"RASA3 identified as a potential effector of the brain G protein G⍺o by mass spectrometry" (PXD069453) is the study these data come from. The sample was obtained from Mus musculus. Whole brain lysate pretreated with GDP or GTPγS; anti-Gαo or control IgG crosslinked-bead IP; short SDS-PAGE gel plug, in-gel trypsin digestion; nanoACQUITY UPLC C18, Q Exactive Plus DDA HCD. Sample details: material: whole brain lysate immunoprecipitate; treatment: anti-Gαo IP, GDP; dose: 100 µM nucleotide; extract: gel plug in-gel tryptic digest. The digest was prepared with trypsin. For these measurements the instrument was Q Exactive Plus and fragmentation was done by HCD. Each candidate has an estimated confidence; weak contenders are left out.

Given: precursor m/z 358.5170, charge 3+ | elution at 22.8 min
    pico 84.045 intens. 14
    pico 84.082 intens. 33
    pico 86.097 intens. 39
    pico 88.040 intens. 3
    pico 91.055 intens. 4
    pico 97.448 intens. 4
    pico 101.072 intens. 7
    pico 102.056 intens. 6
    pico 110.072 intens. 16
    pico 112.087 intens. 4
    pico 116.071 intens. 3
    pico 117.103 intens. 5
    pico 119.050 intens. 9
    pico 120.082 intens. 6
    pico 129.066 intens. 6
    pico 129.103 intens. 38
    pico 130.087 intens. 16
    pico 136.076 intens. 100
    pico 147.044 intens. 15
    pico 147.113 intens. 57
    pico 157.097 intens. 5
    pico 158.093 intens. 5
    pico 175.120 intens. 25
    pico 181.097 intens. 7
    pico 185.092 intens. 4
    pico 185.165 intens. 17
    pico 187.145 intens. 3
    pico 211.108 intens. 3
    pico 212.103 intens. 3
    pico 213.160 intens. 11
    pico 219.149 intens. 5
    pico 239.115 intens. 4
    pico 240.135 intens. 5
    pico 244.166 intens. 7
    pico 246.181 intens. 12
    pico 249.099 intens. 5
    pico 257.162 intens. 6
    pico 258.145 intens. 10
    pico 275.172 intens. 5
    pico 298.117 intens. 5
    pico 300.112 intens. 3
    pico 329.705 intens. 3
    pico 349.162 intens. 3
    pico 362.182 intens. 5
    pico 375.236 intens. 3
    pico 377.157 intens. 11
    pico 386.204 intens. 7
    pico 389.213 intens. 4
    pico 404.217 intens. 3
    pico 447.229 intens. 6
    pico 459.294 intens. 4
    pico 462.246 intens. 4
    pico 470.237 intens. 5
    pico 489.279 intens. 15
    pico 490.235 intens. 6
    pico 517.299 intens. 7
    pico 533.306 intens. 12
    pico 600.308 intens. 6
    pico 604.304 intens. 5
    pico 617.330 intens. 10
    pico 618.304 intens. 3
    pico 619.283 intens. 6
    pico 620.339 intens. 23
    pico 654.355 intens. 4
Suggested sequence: YQQHLEQK [0.99]
PTMs: none | Molecular formula: C47H72N14O15 | Calculated monoisotopic mass: 1072.5302 Da | Bond coverage: 5 of 7 | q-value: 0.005 | From protein: WD repeat-containing protein 47 (Wdr47, Q8CGF6) | Protein's organism: Mus musculus | Measured neutral mass: 1072.529 Da | Order taken from the database: Y1-Q3
Peaks accounted for: y(1) (147.113), y(2) (275.172), y(3) (404.217), y(4) (517.299), y(5) (654.355), y(1)-H2O (129.103), y(1)-NH3 (130.087), y(2)-H2O (257.162), y(2)-NH3 (258.145), y(3)-H2O (386.204), y(7)-NH3^2+ (447.229), imm(E-H2O) (84.045), imm(K-NH3) (84.082), imm(L/I) (86.097), imm(Q) (101.072), imm(E) (102.056), imm(H) (110.072), imm(Y) (136.076)